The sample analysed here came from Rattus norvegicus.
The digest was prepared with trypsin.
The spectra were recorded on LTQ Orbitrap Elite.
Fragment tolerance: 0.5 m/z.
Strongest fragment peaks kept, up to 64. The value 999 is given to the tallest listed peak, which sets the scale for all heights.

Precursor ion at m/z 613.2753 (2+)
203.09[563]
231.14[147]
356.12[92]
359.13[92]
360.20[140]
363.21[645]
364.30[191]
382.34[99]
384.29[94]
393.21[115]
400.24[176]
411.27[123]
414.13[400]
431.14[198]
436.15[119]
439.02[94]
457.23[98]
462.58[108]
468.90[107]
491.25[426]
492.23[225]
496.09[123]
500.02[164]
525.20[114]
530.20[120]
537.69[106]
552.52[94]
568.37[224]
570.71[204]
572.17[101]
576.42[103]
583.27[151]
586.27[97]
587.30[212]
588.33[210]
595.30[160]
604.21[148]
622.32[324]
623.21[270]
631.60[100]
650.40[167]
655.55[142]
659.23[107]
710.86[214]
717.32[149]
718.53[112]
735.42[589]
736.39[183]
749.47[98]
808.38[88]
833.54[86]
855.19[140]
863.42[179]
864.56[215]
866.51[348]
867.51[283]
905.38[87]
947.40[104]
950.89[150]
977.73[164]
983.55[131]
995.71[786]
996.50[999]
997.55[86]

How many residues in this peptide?
10 residues in total.

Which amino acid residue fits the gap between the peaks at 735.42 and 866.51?
With a residue mass of 131.04, methionine (M) matches the gap of 131.09.

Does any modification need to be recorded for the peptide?
None.

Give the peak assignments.
- 363.21: y3
- 622.32: y5
- 735.42: y6
- 866.51: y7
- 995.71: y8
- 231.14: b2
- 360.20: b3
- 863.42: b7
- 586.27: b5-H2O
- 717.32: b6-H2O
- 203.09: a2
- 491.25: y4 or b4
- 364.30: y3 isotope
- 736.39: y6 isotope

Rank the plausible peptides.
TEEMLMQSEK
Confidence in the match: 99%

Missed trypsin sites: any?
No missed cleavages.